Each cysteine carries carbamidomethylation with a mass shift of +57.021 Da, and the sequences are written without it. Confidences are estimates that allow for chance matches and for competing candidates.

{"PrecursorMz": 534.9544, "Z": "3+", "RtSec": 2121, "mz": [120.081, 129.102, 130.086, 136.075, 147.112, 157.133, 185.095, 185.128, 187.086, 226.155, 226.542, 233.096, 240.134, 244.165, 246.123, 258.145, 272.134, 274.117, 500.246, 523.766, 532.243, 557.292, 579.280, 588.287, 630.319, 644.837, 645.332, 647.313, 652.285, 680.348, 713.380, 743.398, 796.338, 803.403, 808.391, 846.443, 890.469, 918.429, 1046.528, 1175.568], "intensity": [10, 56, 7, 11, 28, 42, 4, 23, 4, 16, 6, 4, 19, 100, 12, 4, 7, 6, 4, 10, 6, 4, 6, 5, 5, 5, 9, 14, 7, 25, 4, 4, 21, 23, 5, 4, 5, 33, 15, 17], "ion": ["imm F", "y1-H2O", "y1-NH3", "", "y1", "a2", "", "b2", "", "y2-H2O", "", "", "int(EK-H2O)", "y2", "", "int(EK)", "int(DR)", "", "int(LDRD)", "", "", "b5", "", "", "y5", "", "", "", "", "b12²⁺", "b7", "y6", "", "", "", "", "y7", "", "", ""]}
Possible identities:
  ALEKDGVFLDRDPK, probability 50%
  AIEKDGVFLDRDPK, probability 50%
The sequence fits with Ile and with Leu.

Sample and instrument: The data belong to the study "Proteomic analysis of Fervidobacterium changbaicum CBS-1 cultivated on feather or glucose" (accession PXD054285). This one is from Fervidobacterium changbaicum. Conditions of this sample: strain: CBS-1; genome: CP026721. Proteins were digested with trypsin. MS used: Orbitrap Exploris 480.